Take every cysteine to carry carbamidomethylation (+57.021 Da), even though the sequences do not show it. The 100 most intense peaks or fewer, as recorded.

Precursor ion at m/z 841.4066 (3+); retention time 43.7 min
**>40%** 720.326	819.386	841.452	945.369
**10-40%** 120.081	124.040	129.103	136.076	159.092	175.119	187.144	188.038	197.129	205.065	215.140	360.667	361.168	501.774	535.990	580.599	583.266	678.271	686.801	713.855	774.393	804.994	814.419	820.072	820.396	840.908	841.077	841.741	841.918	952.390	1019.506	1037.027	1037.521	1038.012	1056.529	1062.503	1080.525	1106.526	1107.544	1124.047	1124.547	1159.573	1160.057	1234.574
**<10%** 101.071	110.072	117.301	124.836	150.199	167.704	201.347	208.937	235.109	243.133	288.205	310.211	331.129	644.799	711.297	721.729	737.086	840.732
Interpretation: GM[Oxidation]ASSPGR[Dimethyl]GGISWQSSIVHYMNR (more likely than not)
Annotation:
720.326 y5
819.386 y6
1159.573 y21²⁺
360.667 y5²⁺
1037.027 y18²⁺
820.072 precursor-CH4SO³⁺
136.076 immonium Y
1124.547 y20²⁺ iso1
175.119 y1
205.065 b2
1106.526 y9
1037.521 y18²⁺ iso1
820.396 y6 iso1
1019.506 y8
1080.525 y19²⁺
361.168 y5²⁺ iso1
1124.047 y20²⁺
583.266 y4
1234.574 y10
159.092 immonium W
644.799 b13²⁺
110.072 immonium H
101.071 immonium Q

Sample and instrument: The sample is from Homo sapiens. The study examines how the deubiquitinase USP7 and TRIM27 contribute to the non-canonical PRC1.1 Polycomb complex in leukemia cells. GFP-tagged Polycomb subunits or USP7 were pulled down from K562 nuclear extracts, and interactors were quantified label-free. Pull-downs compared USP7 inhibitor (P22077) treatment with DMSO vehicle. The sample: strain: K562; genotype: expressing GFP-RING1B; treatment: vehicle (DMSO); extract: GFP-Trap pull-down. The digestion used trypsin. The measurements used Q Exactive as the mass spectrometer and HCD for fragmentation.